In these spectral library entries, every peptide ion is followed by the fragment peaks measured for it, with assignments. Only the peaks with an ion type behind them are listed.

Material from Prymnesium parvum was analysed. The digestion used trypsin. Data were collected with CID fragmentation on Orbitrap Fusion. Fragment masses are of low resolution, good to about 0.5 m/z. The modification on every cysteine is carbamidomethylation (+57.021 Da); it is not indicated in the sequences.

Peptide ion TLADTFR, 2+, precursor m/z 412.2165
187.21=49 = a_2
215.15=37 = b_2
286.24=5 = b_3
322.26=1 = y_2
401.19=1 = b_4
403.24=7 = precursor-H2O++
423.27=2 = y_3
538.32=9 = y_4
609.32=100 = y_5
Est. probability: 0.99

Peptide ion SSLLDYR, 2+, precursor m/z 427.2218
147.12=13 = a_2
175.13=32 = y_1 or b_2
270.18=60 = b_3-H2O
288.15=25 = b_3
338.22=45 = y_2
340.17=25 = y_5++
373.29=8 = a_4
401.26=34 = b_4
418.22=73 = precursor-H2O++
453.22=65 = y_3
498.27=4 = b_5-H2O
516.26=21 = b_5
566.38=100 = y_4
567.27=2 = y_4 isotope
679.42=74 = y_5
Est. probability: 0.99

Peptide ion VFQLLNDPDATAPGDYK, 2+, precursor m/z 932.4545
310.16=9 = y_2
375.22=7 = b_3
488.26=8 = b_4
561.29=7 = y_5-H2O
579.33=100 = y_5
584.36=4 = b_5-NH3
601.46=14 = b_5
650.37=23 = y_6
698.32=4 = b_6-NH3
715.47=8 = b_6
751.44=8 = y_7
813.37=4 = b_7-NH3
830.48=19 = b_7
1034.54=29 = y_10
1096.54=3 = b_10-NH3
1113.58=3 = b_10
1149.56=11 = y_11
1197.71=6 = b_11-NH3
1198.62=5 = b_11-NH3 isotope
1214.63=6 = b_11
1263.59=20 = y_12
1267.66=9 = b_12-H2O
1268.67=25 = b_12-NH3
1269.61=17 = b_12-NH3 isotope
1285.72=25 = b_12
1376.66=6 = y_13
Est. probability: 0.99

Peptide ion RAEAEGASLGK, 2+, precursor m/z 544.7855
186.13=23 = y_2-H2O
187.12=53 = y_2-NH3
204.18=56 = y_2
228.20=23 = b_2
317.22=29 = y_3
357.15=19 = b_3
404.29=25 = y_4
515.32=9 = y_6-NH3
532.33=35 = y_6
533.32=7 = y_6 isotope
535.71=46 = precursor-H2O++
557.33=31 = b_5
558.33=7 = b_5 isotope
685.38=33 = b_7
686.46=8 = b_7 isotope
732.46=18 = y_8
733.43=7 = y_8 isotope
754.44=30 = b_8-H2O
772.40=46 = b_8
773.39=25 = b_8 isotope
857.46=25 = a_9
868.49=6 = b_9-NH3
885.53=100 = b_9
886.51=46 = b_9 isotope
942.50=60 = b_10
943.50=28 = b_10 isotope
Est. probability: 0.99

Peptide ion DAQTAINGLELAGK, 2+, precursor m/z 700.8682
416.24=6 = b_4
469.20=25 = b_5-H2O
487.27=29 = b_5
517.28=9 = y_5
582.32=5 = b_6-H2O
600.29=26 = b_6
607.91=6 = y_12++
687.41=17 = y_7
688.26=7 = y_7 isotope
691.80=100 = precursor-H2O++
801.50=40 = y_8
884.53=9 = b_9
914.59=64 = y_9
915.49=6 = y_9 isotope
985.68=10 = y_10
1013.50=6 = b_10
1086.63=22 = y_11
1197.60=18 = b_12
Est. probability: 0.99